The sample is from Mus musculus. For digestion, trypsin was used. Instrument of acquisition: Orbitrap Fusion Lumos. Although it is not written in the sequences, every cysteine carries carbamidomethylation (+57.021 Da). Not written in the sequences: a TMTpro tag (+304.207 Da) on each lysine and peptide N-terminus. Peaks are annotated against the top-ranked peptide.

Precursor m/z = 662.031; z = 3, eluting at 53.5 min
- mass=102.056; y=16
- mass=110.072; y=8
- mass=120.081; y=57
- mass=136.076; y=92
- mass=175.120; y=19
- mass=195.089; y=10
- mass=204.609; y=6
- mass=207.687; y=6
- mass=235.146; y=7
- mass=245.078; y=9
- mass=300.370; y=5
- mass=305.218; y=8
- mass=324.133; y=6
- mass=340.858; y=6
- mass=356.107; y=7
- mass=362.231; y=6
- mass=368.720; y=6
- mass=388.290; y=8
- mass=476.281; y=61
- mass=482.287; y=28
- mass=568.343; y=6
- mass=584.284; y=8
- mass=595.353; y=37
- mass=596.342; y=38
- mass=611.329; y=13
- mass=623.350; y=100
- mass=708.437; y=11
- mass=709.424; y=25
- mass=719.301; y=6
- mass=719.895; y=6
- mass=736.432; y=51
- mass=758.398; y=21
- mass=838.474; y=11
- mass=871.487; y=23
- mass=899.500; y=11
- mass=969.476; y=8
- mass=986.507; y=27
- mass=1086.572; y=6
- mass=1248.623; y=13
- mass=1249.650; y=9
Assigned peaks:
y1 175.120
y4 482.287
y5 611.329
y6 758.398
y7 871.487
y8 986.507
y10 1248.623
b1 362.231
b2 476.281
b3 623.350
b4 736.432
b5 899.500
y8-NH3 969.476
a3 595.353
a4 708.437
int(GH) 195.089
int(EGH) 324.133
Imm-E 102.056
Imm-H 110.072
Imm-F 120.081
Imm-Y 136.076
whole tag 305.218
Potential peptides:
* GNFIYVDIFEGHLR | 99%
Chemical formula: C87[13C]7H139N21[15N]2O24 | Theoretical neutral mass: 1983.0539 Da | Explained intensity: 78% | Bond coverage: 11 of 13 | Protein match: Chondroitin sulfate proteoglycan 4 (Cspg4, Q8VHY0) | Position in protein: 249-262 | Organism: Mus musculus